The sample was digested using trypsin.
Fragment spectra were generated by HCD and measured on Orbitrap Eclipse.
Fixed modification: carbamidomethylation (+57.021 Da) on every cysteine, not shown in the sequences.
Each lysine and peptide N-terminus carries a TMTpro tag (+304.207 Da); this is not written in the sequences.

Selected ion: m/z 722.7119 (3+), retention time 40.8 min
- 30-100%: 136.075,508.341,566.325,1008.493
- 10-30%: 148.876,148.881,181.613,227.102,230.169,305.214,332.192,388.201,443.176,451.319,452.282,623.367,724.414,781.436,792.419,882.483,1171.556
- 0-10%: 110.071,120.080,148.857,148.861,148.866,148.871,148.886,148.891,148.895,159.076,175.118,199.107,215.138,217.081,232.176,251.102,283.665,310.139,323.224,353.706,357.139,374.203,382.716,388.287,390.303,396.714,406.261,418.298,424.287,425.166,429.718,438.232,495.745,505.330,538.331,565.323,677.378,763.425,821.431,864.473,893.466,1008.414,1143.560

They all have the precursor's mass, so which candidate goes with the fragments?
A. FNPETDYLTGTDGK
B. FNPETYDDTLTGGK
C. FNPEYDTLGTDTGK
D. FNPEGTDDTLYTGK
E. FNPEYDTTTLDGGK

Best fit: A
b and y ions that find a matching peak: 12 for A, 7 for B, 8 for C, 5 for D and 6 for E.

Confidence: 0.99
Peaks accounted for: 451.319 = y1, 508.341 = y2, 623.367 = y3, 724.414 = y4, 781.436 = y5, 882.483 = y6, 452.282 = b1, 566.325 = b2, 792.419 = b4, 893.466 = b5, 1008.493 = b6, 1171.556 = b7, 353.706 = y4-H2O^2, 763.425 = y5-H2O, 864.473 = y6-H2O, 424.287 = a1, 538.331 = a2, 1143.560 = a7, 159.076 = int TG, 199.107 = int PE-CO, 215.138 = int LT, 217.081 = int TD, 227.102 = int PE, 443.176 = int PETD, 120.080 = Imm-F, 136.075 = Imm-Y, 305.214 = intact tag